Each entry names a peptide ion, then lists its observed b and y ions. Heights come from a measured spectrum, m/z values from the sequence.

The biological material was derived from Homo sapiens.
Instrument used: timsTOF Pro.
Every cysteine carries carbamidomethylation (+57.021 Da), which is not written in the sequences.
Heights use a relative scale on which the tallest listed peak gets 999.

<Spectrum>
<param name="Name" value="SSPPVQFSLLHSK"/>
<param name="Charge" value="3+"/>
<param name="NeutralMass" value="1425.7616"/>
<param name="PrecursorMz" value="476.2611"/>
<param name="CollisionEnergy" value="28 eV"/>
<mz_values>626.856 597.372 578.330 831.472 369.177 959.531 1058.599 684.404 484.288</mz_values>
<intensity_values>999 922 755 713 643 468 356 342 189</intensity_values>
<annotation>"y11++" "y5" "y10++" "y7" "b4" "y8" "y9" "y6" "y4"</annotation>
</Spectrum>

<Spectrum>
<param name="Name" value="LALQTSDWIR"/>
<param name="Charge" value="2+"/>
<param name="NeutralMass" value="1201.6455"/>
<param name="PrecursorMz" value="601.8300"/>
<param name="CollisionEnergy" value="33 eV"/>
<mz_values>474.282 777.389 1018.532 426.271 676.341 905.448 1089.569</mz_values>
<intensity_values>999 958 723 503 503 400 296</intensity_values>
<annotation>"y3" "y6" "y8" "b4" "y5" "y7" "y9"</annotation>
</Spectrum>

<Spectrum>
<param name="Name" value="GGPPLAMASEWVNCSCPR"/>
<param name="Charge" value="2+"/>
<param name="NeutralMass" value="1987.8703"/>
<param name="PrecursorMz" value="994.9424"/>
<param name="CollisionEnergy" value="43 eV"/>
<mz_values>1078.456 272.172 519.234 793.308 624.317 309.156 695.354 782.387 679.265 422.240 911.429 493.277 1196.577</mz_values>
<intensity_values>999 710 710 704 609 484 452 427 421 377 333 276 126</intensity_values>
<annotation>"y8" "y2" "y4" "y6" "b7" "b4" "b8" "b9" "y5" "b5" "b10" "b6" "b12"</annotation>
</Spectrum>

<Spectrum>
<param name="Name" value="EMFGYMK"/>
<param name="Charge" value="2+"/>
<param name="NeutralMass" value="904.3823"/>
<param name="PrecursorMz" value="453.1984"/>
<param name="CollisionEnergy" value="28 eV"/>
<mz_values>261.090 441.217 776.347 498.238 278.153 645.307</mz_values>
<intensity_values>999 984 925 874 720 448</intensity_values>
<annotation>"b2" "y3" "y6" "y4" "y2" "y5"</annotation>
</Spectrum>